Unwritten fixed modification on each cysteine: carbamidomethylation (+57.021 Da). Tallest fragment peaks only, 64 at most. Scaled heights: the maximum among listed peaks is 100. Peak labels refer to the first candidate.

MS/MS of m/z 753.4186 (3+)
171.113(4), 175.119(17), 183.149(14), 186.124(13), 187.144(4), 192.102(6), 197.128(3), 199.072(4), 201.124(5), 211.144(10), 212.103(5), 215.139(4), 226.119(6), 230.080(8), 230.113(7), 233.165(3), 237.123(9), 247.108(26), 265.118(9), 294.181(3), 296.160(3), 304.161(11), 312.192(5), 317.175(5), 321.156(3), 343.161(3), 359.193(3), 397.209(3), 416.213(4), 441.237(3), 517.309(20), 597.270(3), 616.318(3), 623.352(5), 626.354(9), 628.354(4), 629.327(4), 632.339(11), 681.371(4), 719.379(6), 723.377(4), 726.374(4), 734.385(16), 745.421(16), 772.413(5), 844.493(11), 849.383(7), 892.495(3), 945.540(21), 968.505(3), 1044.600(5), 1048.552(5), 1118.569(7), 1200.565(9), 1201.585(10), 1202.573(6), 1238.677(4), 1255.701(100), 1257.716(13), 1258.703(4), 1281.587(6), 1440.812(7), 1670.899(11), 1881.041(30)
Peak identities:
175.119 y1+
183.149 int LP-CO
186.124 int GK
187.144 int TL-CO
197.128 int TL-H2O
201.124 int VT
211.144 int LP
212.103 int PN
215.139 int TL
230.113 int TQ
237.123 a2+
247.108 b2-H2O+
265.118 b2+
294.181 int TLP-H2O
312.192 int TLP
416.213 int TEGK
441.237 int PLTE
517.309 y4+
626.354 int PLTEGK
628.354 y11++
632.339 y5+
745.421 y6+
844.493 y7+
892.495 y16++
945.540 y8+
1044.600 y9+
1238.677 y11-NH3+
1255.701 y11+
1440.812 y13+
1670.899 y15+
1881.041 y17+
Putative peptide: YTLPLTEGKPNVTVLDTQIR (prob. 99%)
Mods: none; Molecular formula: C101H168N26O32; Calculated mass: 2257.2318 Da; Mass error: +1.0 ppm; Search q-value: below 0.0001; Order not fixed by the main ion series: Y1-T2, T6-E7, G8-K9, P10-N11, T17-I19

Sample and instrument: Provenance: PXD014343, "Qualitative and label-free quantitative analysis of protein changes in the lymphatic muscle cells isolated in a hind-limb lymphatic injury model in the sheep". Organism(s): Ovis aries. The sample: material: primary lymphatic muscle cells (cultured); medium: DMEM high glucose with 10% fetal bovine serum; pooling: cells pooled from three sheep by leg of origin. Cleavage enzyme: trypsin. Source instrument: Q Exactive.